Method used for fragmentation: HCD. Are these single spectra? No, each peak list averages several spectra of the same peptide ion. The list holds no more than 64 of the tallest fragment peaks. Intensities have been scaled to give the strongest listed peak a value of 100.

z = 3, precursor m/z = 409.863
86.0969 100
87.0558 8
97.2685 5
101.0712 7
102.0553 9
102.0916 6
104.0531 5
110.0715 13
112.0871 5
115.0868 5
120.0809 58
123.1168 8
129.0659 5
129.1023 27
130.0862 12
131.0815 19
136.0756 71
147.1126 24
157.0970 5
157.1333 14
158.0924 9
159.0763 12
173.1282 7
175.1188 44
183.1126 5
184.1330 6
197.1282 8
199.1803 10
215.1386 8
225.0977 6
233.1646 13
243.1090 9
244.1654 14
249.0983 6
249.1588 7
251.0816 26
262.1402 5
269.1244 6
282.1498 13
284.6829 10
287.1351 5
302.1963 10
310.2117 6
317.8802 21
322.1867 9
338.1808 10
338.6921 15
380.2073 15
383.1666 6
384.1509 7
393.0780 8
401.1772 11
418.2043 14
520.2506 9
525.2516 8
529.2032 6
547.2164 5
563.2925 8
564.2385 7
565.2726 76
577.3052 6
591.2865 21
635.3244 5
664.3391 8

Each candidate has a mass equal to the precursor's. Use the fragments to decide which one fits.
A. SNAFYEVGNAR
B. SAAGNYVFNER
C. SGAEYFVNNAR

Result: B, SAAGNYVFNER. Number of matched b and y ions: 1 for A, 8 for B and 1 for C.

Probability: 0.99
Marked peaks: y4+ 565.2726 | imm Y 136.0756 | imm F 120.0809 | y1+ 175.1188 | a2+ 131.0815 | y3+ 418.2043 | b2+ 159.0763 | b5+ 401.1772 | internal AGN 243.1090 | imm E 102.0553 | y1-NH3+ 158.0924 | imm N 87.0558 | y5+ 664.3391 | b6+ 564.2385 | b5-NH3+ 384.1509 | b5-H2O+ 383.1666 | b4-H2O+ 269.1244 | imm R-NH3 112.0871 | b4+ 287.1351 | b6-NH3+ 547.2164